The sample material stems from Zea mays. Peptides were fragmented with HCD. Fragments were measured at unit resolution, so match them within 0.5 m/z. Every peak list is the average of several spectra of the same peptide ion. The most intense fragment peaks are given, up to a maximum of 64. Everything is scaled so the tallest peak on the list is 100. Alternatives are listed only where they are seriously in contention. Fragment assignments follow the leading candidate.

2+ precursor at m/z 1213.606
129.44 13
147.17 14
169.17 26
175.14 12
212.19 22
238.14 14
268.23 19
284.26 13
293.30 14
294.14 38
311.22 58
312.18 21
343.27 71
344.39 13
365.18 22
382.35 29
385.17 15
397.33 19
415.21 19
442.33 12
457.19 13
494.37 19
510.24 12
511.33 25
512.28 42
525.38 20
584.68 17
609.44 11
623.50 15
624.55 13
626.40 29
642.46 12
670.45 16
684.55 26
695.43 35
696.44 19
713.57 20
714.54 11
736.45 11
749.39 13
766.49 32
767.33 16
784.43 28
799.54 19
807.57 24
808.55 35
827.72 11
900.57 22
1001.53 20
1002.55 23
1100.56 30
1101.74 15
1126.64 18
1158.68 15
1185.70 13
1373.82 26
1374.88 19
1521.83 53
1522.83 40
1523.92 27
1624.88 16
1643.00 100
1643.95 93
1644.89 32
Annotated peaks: y1 +K at 147.17, y3 +PV at 343.27, y4 +V at 442.33, y7 +GNA at 684.55, y8 +D at 799.54, y9 +T at 900.57, y10 +T at 1001.53, y11 +V at 1100.56, y14 +SSV at 1373.82, y17 +PTA at 1643.00, b2 +NP at 212.19, b3 +V at 311.22, b4 +A at 382.35, b5 +E at 511.33, b6 +D at 626.40, b8 +SA at 784.43, y6-H2O at 609.44, b3-H2O at 293.30, b3-NH3 at 294.14, b4-NH3 at 365.18, b5-NH3 at 494.37, b7-H2O at 695.43, b8-H2O at 766.49, y11 M+1 at 1101.74, y14 M+1 at 1374.88, y17 M+1 at 1643.95
Top hit: NPVAEDSAPTASSVVTTDGNAVPVK - 99%
Molecular formula: C102H168N28O40; Intensity explained: 53%